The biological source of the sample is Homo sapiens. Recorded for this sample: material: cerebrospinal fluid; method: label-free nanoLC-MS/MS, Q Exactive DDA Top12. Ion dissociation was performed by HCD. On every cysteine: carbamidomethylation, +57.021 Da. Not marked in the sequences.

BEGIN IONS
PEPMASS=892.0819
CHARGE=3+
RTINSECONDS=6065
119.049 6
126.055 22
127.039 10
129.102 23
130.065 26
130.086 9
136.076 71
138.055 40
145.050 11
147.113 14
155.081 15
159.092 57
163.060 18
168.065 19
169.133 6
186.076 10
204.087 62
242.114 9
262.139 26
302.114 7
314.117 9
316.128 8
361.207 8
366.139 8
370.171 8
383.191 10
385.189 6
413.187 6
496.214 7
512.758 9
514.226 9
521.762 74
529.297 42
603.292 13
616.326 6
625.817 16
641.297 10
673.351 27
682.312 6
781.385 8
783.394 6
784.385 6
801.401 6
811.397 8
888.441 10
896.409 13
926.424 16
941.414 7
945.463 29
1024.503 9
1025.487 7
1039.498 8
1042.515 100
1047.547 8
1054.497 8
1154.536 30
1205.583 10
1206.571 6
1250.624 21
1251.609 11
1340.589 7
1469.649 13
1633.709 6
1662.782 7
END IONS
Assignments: 147.113 y1; 262.139 y2; 361.207 y3; 529.297 y5; 616.326 y6; 673.351 y7; 888.441 y9; 945.463 y10; 1042.515 y11; 521.762 y11++; 1205.583 y12; 603.292 y12++; 641.297 b5; 811.397 b7; 926.424 b8; 1154.536 b10; 1469.649 b12; 129.102 y1-H2O; 130.086 y1-NH3; 783.394 y8-H2O; 784.385 y8-NH3; 1024.503 y11-H2O; 1025.487 y11-NH3; 512.758 y11-H2O++; 155.081 PG internal; 242.114 PGS internal; 302.114 DW internal; 316.128 WE internal; 370.171 PGSQ internal; 383.191 PAVD internal; 514.226 PGSQGS internal; 136.076 imm Y; 159.092 imm W
Top candidate: KYSFDGLDLDWEYPGSQGSPAVDK
Probability correct: 0.99
Mods: none
Monoisotopic mass: 2673.2235 Da
Matched intensity: 63%
Cleavages seen: 14 of 23
Measured neutral mass: 2673.224 Da